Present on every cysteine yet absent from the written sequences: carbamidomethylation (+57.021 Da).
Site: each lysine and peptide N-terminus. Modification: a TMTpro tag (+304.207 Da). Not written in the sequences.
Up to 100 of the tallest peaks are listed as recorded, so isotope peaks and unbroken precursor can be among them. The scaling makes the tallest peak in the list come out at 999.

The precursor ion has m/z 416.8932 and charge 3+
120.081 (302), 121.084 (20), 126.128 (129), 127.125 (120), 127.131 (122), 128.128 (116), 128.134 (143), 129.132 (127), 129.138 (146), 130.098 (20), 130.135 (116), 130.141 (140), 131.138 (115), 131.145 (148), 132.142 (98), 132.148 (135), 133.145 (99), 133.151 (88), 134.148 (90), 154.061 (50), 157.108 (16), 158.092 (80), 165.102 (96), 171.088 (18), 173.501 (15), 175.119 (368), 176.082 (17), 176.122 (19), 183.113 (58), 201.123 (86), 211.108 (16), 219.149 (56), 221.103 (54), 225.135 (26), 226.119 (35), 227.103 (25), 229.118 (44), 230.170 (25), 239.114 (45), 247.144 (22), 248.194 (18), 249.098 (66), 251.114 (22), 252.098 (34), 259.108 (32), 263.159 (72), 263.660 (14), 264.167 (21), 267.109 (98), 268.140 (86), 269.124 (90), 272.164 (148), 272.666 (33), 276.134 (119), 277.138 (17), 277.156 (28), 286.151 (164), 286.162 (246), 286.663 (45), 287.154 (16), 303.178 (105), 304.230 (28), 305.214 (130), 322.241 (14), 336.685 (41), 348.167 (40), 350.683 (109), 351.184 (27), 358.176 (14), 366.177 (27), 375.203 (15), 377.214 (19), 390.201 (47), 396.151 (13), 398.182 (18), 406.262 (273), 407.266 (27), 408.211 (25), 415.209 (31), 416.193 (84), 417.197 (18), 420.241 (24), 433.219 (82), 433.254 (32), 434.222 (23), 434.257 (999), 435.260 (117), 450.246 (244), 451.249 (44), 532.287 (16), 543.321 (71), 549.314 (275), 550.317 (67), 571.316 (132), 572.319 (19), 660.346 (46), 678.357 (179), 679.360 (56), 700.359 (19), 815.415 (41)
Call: EHEVFQR - firm
Formula: C49[13C]7H86N14[15N]2O16 | Mass error: -0.4 ppm | Matched intensity: 83% | Protein match: DnaJ homolog subfamily A member 2 (Dnaja2, O35824) | Precursor neutral mass: 1247.658 Da | Order taken from the database: none
Peak assignments: 120.081 is imm(F), 121.084 is imm(F) iso1, 126.128 is reporter ion, 127.125 is reporter ion, 127.131 is reporter ion, 128.128 is reporter ion, 128.134 is reporter ion, 129.132 is reporter ion, 129.138 is reporter ion, 130.135 is reporter ion, 130.141 is reporter ion, 131.138 is reporter ion, 131.145 is reporter ion, 132.142 is reporter ion, 132.148 is reporter ion, 133.145 is reporter ion, 133.151 is reporter ion, 134.148 is reporter ion, 157.108 is y1-H2O, 158.092 is y1-NH3, 175.119 is y1, 176.122 is y1 iso1, 201.123 is int(EV-CO), 211.108 is int(EV-H2O), 219.149 is int(VF-CO), 229.118 is int(EV), 239.114 is int(HE-CO), 247.144 is int(VF), 249.098 is int(HE-H2O), 267.109 is int(HE), 276.134 is int(FQ), 277.138 is int(FQ) iso1, 277.156 is b2-H2O 2+, 286.151 is y2-NH3, 286.162 is b2 2+, 286.663 is b2 2+ iso1, 287.154 is y2-NH3 iso1, 303.178 is y2, 305.214 is intact tag, 348.167 is int(HEV-H2O), 350.683 is b3 2+, 351.184 is b3 2+ iso1, 366.177 is int(HEV), 375.203 is int(VFQ), 406.262 is a1, 407.266 is a1 iso1, 408.211 is y6 2+, 433.219 is y3-NH3, 434.222 is y3-NH3 iso1, 434.257 is b1, 435.260 is b1 iso1, 450.246 is y3, 451.249 is y3 iso1, 532.287 is y4-NH3, 543.321 is a2, 549.314 is y4, 550.317 is y4 iso1, 571.316 is b2, 572.319 is b2 iso1, 660.346 is y5-H2O, 678.357 is y5, 679.360 is y5 iso1, 700.359 is b3, 815.415 is y6

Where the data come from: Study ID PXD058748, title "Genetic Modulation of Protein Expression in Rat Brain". Sample species: Rattus norvegicus. Conditions of this sample: material: whole brain. The peptides result from digestion with trypsin. Instrument and fragmentation method: Orbitrap Fusion, HCD.